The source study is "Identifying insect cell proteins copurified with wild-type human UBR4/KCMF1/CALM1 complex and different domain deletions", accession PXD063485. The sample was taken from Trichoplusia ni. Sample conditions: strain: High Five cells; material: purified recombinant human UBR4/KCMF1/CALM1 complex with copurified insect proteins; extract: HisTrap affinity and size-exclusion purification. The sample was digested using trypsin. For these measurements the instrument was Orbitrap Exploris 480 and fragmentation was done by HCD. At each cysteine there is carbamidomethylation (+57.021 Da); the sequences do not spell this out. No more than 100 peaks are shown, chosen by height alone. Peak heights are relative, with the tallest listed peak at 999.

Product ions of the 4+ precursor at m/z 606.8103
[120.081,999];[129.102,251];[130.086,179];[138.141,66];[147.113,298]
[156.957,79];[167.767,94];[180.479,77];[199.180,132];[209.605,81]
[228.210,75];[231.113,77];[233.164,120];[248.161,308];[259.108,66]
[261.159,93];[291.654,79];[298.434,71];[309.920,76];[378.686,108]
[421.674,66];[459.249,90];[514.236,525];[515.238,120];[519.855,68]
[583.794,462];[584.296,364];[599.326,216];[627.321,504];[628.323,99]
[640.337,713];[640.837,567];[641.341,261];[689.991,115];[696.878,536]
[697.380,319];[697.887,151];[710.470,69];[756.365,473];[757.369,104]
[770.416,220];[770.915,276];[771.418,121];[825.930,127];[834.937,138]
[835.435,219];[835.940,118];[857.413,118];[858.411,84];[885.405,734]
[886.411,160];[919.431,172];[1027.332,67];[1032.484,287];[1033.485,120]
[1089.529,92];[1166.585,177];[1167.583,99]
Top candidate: NRENLEEFLLSCDRVTSLTK
Probability: 90%
Not ruled out: none in contention
Modifications: only the fixed ones
Error: +0.3 ppm
Share of listed intensity explained: 86%
Cleavages seen: 9 of 19
Protein match: Pre-mRNA-processing factor 40 homolog A isoform X1 (LOC113497376, A0A7E5VX70)
Order not shown by the fragments: N1-N4, S11-L18
Ion assignments: imm F (120.081) | y1-H2O (129.102) | y1-NH3 (130.086) | y1 (147.113) | internal FL-CO (233.164) | y2 (248.161) | internal FL (261.159) | b6(2+) (378.686) | b4 (514.236) | b4 isotope (515.238) | y10(2+) (583.794) | y10(2+) isotope (584.296) | a5 (599.326) | b5 (627.321) | b5 isotope (628.323) | y11(2+) (640.337) | y11(2+) isotope (640.837) | y11(2+) 2nd isotope (641.341) | y12(2+) (696.878) | y12(2+) isotope (697.380) | y12(2+) 2nd isotope (697.887) | b6 (756.365) | b6 isotope (757.369) | y13(2+) (770.416) | y13(2+) isotope (770.915) | y13(2+) 2nd isotope (771.418) | y14-H2O(2+) (825.930) | y14(2+) (834.937) | y14(2+) isotope (835.435) | y14(2+) 2nd isotope (835.940) | a7 (857.413) | a7 isotope (858.411) | b7 (885.405) | b7 isotope (886.411) | b8 (1032.484) | b8 isotope (1033.485) | y10 (1166.585) | y10 isotope (1167.583)